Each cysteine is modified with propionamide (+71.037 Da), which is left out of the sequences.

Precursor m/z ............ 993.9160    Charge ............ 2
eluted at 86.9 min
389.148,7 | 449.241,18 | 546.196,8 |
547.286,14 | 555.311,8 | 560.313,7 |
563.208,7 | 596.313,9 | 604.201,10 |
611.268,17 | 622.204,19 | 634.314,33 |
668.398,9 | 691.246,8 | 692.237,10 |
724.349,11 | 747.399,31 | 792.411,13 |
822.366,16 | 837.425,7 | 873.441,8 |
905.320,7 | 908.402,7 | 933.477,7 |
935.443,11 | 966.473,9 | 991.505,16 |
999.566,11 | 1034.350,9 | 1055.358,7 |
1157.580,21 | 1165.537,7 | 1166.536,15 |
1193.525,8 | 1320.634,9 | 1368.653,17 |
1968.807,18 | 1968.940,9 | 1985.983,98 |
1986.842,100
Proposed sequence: (pyro)-QEFMDGMTELGCDSIEK - 90%
Mods: cyclisation to pyroglutamate on the N-terminus; Calculated mass: 1985.8057 Da; Explained intensity: 9%; Bonds covered: 4 of 16; From protein: DCN1-like protein 1 (DCUN1D1, Q96GG9); Protein positions: 120-136; Species: Homo sapiens; Neutral mass: 1985.817 Da
Ions assigned: 822.37: y7, 935.44: y8, 1034.35: b9-H2O, 691.25: b6, 905.32: b8-H2O, 1165.54: y10

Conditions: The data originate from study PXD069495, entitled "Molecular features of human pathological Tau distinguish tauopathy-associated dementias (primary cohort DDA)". The specimen is from Homo sapiens. The sample: material: cerebral cortex; clinical group: Alzheimer disease; extract: sarkosyl-insoluble fraction. The digesting enzyme was trypsin. The instrument used was timsTOF Pro.